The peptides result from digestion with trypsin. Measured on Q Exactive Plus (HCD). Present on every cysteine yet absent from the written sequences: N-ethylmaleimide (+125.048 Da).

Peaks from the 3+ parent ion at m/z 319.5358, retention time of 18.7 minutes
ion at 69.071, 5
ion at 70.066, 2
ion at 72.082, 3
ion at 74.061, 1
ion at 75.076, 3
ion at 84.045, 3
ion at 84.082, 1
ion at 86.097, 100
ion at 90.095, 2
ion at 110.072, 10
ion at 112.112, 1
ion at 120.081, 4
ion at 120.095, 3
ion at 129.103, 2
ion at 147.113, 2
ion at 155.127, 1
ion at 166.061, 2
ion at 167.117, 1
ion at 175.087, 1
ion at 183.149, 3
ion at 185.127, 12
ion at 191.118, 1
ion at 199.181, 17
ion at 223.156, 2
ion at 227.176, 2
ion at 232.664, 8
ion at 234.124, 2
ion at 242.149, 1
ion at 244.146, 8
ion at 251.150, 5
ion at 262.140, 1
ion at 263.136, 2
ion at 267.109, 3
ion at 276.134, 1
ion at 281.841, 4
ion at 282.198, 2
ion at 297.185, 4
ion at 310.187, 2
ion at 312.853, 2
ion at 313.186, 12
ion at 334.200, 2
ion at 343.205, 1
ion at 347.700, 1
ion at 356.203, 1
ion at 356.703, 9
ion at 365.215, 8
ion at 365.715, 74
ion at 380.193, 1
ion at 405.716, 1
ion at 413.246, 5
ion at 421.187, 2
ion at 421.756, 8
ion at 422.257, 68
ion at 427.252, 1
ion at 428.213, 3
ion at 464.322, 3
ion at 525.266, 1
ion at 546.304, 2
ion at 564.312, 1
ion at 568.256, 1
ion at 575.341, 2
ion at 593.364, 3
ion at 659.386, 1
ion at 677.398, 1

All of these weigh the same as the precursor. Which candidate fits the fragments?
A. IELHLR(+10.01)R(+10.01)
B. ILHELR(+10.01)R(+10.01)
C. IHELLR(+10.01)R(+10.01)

B. Matches among the b and y ions: 4 for A, 8 for B and 6 for C.

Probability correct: 95%
Identified fragments: 185.127 (y1 +R(+10.01)) | 464.322 (y3 +LR(+10.01)) | 232.664 (y3^2) | 593.364 (y4 +E) | 297.185 (y4^2) | 365.715 (y5^2 +H) | 244.146 (y5^3) | 422.257 (y6^2 +L) | 281.841 (y6^3) | 227.176 (b2 +IL) | 167.117 (y1-H2O) | 199.181 (a2) | 223.156 (internal-LH-CO) | 251.150 (internal-LH) | 267.109 (internal-HE) | 380.193 (internal-LHE) | 546.304 (internal-HELR(+10.01)) | 84.045 (imm(E-H2O)) | 86.097 (imm(L/I)) | 110.072 (imm(H))